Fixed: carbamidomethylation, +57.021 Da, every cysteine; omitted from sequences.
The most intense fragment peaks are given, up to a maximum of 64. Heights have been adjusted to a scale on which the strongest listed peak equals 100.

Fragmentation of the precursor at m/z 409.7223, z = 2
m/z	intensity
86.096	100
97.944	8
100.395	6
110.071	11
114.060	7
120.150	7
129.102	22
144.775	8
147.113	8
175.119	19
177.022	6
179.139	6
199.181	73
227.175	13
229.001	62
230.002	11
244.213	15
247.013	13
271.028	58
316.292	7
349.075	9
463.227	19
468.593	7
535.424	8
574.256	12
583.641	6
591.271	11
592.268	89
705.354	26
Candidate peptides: {"LIENSSR": "near certain"}
Chemical formula: C33H59N11O13; Calculated mass: 817.4294 Da; Precursor error: +0.8 ppm; Explained intensity: 54%; Backbone bonds with an ion: 4 of 6; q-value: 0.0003; Source protein: Uncharacterized protein (EHI_068510, C4LU42); Neutral mass: 817.430 Da
Peak assignments: 86.096 immonium L/I, 592.268 y5, 199.181 a2, 705.354 y6, 463.227 y4, 175.119 y1, 227.175 b2, 574.256 y5-H2O

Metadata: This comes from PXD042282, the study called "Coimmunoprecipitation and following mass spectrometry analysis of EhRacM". Taxonomy: Entamoeba histolytica HM-1:IMSS. Sample conditions: strain: HM-1:IMSS; material: trophozoites; genotype: HA-EhRacM overexpression; treatment: DSP crosslinking; medium: BIS medium; extract: anti-HA co-immunoprecipitation eluate. Proteins were digested with trypsin. Measurements were performed with Orbitrap Fusion Lumos as the instrument.